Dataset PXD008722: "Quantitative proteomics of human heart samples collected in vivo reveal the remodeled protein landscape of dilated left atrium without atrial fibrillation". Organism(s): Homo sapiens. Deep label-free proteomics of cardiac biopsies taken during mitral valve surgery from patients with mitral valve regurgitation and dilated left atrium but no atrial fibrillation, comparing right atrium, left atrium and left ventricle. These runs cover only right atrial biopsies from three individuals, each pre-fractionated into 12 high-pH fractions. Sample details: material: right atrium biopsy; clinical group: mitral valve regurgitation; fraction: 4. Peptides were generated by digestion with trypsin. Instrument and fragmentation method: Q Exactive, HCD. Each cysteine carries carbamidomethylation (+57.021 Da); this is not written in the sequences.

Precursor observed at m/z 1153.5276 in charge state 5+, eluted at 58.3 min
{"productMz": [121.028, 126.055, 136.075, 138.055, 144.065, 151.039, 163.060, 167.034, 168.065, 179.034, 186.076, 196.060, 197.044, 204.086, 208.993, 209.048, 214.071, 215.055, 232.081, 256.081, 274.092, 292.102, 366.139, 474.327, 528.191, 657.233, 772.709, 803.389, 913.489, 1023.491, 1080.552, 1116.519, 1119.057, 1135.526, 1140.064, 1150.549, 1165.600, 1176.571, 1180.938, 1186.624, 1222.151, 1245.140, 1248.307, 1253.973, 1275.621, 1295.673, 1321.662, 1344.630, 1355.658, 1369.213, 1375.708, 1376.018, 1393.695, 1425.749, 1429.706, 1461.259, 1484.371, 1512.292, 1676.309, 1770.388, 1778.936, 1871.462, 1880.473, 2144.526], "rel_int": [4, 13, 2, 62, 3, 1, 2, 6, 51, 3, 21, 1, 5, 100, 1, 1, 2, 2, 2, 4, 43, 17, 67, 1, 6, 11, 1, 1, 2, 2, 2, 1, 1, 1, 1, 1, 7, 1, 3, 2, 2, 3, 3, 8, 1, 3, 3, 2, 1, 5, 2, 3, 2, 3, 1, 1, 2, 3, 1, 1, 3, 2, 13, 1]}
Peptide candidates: no peptide assigned
Precursor neutral mass: 5762.602 Da